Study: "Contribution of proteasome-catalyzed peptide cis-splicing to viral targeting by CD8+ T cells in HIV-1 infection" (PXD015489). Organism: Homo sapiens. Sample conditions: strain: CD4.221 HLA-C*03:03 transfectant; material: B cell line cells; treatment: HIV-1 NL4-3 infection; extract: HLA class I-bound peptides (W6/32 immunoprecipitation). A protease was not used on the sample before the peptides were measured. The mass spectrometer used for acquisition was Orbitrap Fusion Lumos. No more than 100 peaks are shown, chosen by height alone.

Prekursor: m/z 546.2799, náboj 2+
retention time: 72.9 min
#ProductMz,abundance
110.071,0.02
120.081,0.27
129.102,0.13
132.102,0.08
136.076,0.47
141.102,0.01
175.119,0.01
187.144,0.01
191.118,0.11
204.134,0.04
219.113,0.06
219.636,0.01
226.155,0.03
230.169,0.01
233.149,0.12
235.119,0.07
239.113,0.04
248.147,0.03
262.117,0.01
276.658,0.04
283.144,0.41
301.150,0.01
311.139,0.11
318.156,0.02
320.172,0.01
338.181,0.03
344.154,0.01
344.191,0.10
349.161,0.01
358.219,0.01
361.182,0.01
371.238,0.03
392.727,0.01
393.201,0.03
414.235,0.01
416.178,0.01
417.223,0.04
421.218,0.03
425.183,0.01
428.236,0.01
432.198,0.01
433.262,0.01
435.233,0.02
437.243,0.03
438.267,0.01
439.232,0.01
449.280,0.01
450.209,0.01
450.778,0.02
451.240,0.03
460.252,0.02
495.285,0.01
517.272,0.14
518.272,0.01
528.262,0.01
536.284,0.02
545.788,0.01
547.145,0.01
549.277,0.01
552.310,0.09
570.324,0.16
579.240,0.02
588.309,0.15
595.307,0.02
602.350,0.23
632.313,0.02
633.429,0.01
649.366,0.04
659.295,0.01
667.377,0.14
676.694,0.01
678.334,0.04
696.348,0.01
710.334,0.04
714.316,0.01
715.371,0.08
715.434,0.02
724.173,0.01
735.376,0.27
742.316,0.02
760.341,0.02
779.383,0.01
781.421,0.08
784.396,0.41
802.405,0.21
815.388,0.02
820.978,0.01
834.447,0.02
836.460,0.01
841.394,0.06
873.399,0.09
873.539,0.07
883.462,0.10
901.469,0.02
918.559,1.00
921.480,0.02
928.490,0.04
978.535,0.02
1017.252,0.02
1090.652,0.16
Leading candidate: YFNPHTVTL (secure, 99%)
Calculated monoisotopic mass: 1090.5447 Da
Mass error: +0.5 ppm
Explained intensity: 34%
Order not fixed by the main ion series: none
Fragment annotation: 110.071 (immonium H), 120.081 (immonium F), 132.102 (y1), 136.076 (immonium Y), 233.149 (y2), 276.658 (y5-H2O²⁺), 283.144 (a2), 311.139 (b2), 320.172 (internal HTV-H2O), 338.181 (internal HTV), 349.161 (internal NPH), 425.183 (b3), 433.262 (y4), 435.233 (internal PHTV), 439.232 (internal HTVT), 450.209 (internal NPHT), 536.284 (internal PHTVT), 552.310 (y5-H2O), 570.324 (y5), 649.366 (y6-H2O), 659.295 (b5), 667.377 (y6), 760.341 (b6), 781.421 (y7), 841.394 (b7-H2O), 928.490 (y8)